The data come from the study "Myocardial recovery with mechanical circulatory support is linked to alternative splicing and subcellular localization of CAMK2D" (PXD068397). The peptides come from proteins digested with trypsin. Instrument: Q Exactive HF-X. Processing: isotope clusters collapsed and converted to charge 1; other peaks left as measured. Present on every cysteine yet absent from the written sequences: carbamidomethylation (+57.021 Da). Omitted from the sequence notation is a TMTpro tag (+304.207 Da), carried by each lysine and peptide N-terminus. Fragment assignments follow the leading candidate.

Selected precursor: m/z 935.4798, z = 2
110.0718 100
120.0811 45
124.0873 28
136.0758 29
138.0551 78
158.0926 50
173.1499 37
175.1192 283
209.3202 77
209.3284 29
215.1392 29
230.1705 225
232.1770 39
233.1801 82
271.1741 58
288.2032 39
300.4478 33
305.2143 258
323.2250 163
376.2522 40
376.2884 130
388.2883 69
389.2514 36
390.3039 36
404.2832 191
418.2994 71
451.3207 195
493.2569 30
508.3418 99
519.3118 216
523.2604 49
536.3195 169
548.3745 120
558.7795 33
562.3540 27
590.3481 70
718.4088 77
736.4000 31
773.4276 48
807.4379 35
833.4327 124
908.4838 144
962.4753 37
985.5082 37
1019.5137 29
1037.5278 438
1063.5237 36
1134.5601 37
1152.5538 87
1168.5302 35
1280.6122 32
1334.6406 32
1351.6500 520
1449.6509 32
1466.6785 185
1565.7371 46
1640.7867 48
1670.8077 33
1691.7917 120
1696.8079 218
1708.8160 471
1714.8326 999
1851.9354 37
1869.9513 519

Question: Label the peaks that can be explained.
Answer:
y12 1351.65
p 1869.95
y9 1037.53
y1 175.12
intact tag 305.21
b2 519.31
b1 404.28
y13 1466.68
y4 536.32
y8 908.48
a1 376.29
b5 833.43
y10 1152.55
b4 718.41
b3 590.35
y2-17 271.17
y1-17 158.09
b12-17 1565.74
imm. F 120.08
y2 288.20
b8 1134.56
b6 962.48
b7 1063.52
y3 389.25
y7 807.44
b10 1334.64
y11 1280.61
y13-17 1449.65
y6 736.40
internal TL 215.14
y9-18 1019.51
a3 562.35

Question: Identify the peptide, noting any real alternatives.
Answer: VDAQDETAAEFTLR
Match probability: 99%

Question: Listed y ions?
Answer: y1, y2, y3, y4, y6, y7, y8, y9, y10, y11, y12 and y13.